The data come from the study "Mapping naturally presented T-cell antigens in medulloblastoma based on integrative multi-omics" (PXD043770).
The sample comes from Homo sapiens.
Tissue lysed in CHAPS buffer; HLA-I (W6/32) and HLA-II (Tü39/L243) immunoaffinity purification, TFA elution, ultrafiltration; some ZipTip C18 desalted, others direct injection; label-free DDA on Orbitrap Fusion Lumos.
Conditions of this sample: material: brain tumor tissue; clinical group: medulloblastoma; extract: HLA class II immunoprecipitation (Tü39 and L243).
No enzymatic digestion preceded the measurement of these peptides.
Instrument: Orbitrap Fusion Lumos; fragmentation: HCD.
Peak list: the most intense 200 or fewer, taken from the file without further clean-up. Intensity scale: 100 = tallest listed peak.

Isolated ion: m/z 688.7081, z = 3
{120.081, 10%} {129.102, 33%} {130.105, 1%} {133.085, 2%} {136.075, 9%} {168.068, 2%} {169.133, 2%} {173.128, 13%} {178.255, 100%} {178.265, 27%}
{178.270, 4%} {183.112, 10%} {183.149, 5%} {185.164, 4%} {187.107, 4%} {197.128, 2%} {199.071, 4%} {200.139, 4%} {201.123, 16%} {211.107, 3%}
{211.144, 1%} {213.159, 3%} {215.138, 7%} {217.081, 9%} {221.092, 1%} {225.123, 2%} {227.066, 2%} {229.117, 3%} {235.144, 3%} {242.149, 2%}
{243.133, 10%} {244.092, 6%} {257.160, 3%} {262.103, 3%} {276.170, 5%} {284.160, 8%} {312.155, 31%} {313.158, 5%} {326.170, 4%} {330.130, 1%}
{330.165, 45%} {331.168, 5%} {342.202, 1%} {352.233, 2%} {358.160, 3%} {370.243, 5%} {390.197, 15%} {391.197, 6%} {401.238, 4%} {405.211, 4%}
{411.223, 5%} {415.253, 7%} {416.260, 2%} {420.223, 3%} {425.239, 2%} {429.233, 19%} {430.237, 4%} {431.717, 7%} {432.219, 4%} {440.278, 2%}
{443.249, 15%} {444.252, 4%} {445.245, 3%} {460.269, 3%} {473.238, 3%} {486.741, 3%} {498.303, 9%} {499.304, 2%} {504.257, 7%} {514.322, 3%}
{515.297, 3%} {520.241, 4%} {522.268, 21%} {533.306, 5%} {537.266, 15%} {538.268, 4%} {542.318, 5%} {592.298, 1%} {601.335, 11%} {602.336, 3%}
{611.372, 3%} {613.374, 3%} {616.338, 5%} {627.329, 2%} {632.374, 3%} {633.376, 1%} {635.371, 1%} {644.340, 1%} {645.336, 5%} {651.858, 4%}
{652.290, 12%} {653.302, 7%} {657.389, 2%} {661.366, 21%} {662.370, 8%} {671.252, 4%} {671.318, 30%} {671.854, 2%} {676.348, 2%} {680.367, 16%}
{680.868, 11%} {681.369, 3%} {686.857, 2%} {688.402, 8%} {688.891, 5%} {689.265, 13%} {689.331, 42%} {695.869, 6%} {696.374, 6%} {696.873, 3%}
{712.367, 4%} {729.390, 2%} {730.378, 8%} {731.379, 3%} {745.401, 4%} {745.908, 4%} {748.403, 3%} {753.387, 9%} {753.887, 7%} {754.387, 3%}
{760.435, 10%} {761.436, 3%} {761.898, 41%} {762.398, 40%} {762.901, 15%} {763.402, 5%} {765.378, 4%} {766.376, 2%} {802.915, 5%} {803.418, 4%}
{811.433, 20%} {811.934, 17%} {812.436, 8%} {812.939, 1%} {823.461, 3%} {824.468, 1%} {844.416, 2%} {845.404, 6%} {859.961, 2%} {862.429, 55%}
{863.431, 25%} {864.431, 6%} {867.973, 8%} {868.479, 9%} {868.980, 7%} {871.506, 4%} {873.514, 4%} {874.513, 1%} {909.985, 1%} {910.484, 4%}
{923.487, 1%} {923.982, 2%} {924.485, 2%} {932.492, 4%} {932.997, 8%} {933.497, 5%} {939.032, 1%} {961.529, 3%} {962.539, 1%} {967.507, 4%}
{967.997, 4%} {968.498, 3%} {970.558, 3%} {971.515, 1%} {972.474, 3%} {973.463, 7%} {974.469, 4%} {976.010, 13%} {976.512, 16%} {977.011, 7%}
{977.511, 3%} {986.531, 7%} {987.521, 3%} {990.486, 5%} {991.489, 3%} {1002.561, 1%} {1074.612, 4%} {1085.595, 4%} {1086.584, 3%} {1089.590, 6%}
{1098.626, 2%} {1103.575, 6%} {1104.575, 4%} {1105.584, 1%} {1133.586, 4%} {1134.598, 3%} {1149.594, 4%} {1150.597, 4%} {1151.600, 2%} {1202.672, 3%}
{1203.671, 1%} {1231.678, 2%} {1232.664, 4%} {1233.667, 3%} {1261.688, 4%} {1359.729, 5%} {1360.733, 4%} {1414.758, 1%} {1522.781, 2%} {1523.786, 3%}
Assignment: ISELVYGAKLQPLDFKEN - 99%
PTMs: none | Monoisotopic mass: 2063.0939 Da | Error: +4.1 ppm | Explained intensity: 60% | Protein: Antithrombin-III (SERPINC1, P01008) | Location: 193-210 | Organism: Homo sapiens
Annotated peaks:
862.429  y7
330.165  b3
761.898  y13++
762.398  y13++ iso1
312.155  b3-H2O
863.431  y7 iso1
811.433  y14++
429.233  int SELV
811.934  y14++ iso1
680.367  y12++
201.123  b2
976.512  y17++ iso1
762.901  y13++ iso2
443.249  b4
537.266  y4
390.197  y3
173.128  a2
976.010  y17++
652.290  y5
680.868  y12++ iso1
601.335  int PLDFK
120.081  immonium F
183.112  b2-H2O
243.133  int EL
136.075  immonium Y
753.387  y13-NH3++
217.081  int SE
868.479  y15++ iso1
812.436  y14++ iso2
867.973  y15++
730.378  int PLDFKE
932.997  y16++ iso1
753.887  y13-NH3++ iso1
431.717  y7++
415.253  a4
973.463  y8-NH3
215.138  int EL-CO
868.980  y15++ iso2
977.011  y17++ iso2
845.404  y7-NH3
1103.575  y9
244.092  y2-H2O
864.431  y7 iso2
391.197  int DFK
370.243  int KLQ
331.168  b3 iso1
763.402  y13++ iso3
933.497  y16++ iso2
276.170  int FK
616.338  y10++
313.158  b3-H2O iso1
990.486  y8
802.915  y14-NH3++
1359.729  y12
183.149  int PL-CO
542.318  b5
1104.575  y9 iso1
932.492  y16++
974.469  y8-NH3 iso1
520.241  y4-NH3
432.219  y7++ iso1
185.164  int LV-CO
967.507  y17-NH3++
651.858  y11++
1074.612  b10
538.268  y4 iso1
326.170  int PLD
765.378  y6
803.418  y14-NH3++ iso1
430.237  int SELV iso1
200.139  int AK
444.252  b4 iso1
1360.733  y12 iso1
199.071  int SE-H2O
405.211  int FKE
681.369  y12++ iso2
972.474  y8-H2O
1202.672  b11
961.529  b9
602.336  int PLDFK iso1
213.159  int LV
420.223  int YGAK
229.117  int LD
1523.786  y13 iso1
754.387  y13-NH3++ iso2
991.489  y8 iso1
262.103  y2
473.238  int PLDF
731.379  int PLDFKE iso1
486.741  y8-H2O++
257.160  int GAK
514.322  a5
977.511  y17++ iso3
766.376  y6 iso1
242.149  int LQ
923.982  y16-NH3++
425.239  b4-H2O
225.123  int EL-H2O
924.485  y16-NH3++ iso1
1522.781  y13
671.854  y12-NH3++
844.416  y7-H2O
1231.678  y10
416.260  a4 iso1
221.092  int YG
1203.671  b11 iso1
962.539  b9 iso1
342.202  int ELV
812.939  y14++ iso3
1105.584  y9 iso2
211.144  int PL
923.487  y16-H2O++